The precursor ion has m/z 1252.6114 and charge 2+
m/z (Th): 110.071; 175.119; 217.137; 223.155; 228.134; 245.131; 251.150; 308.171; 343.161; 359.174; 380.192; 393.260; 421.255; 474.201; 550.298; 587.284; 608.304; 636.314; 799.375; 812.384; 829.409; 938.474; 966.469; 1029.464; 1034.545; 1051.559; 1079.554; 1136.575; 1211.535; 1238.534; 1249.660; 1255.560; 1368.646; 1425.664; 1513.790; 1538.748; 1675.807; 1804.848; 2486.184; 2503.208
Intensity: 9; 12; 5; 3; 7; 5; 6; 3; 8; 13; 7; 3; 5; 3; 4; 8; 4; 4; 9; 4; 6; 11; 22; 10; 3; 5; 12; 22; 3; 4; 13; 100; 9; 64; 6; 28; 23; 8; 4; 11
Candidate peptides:
1. LMNLDLEHLGIPETEYSC[Carbamidomethyl]TIR, confident
Molecular formula: C108H174N28O36S2 | Precursor error: -0.2 ppm | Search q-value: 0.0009 | Neutral mass: 2503.208 Da | Residues whose order the peaks leave open: L1-M2, L4-D5, P12-E13, T14-E15, S17-I20
Identified fragments:
y10	1255.560
y12	1425.664
y13	1538.748
y14	1675.807
b8	966.469
b10	1136.575
b11	1249.660
b3	359.174
b9	1079.554
y1	175.119
a8	938.474
y8	1029.464
y6	799.375
Imm-H	110.071
y11	1368.646
y15	1804.848
int NLD	343.161
b5	587.284
int NL	228.134
int LEH	380.192
int HL	251.150
b7	829.409
b2	245.131
a2	217.137
int HLGI	421.255
a9	1051.559
y10-NH3	1238.534
b7-NH3	812.384
y5	636.314
int MNLD	474.201
int HLG	308.171
int HL-CO	223.155

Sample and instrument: Species in the dataset: Spodoptera frugiperda and Trichoplusia ni. Recorded for this sample: strain: Sf21; material: cells; extract: tryptic peptides, high pH reversed-phase prefractionated; method: MaxQuant Andromeda peak list, HCD FTMS. Protease: trypsin. Note that fragments of known charge are reported as if singly charged.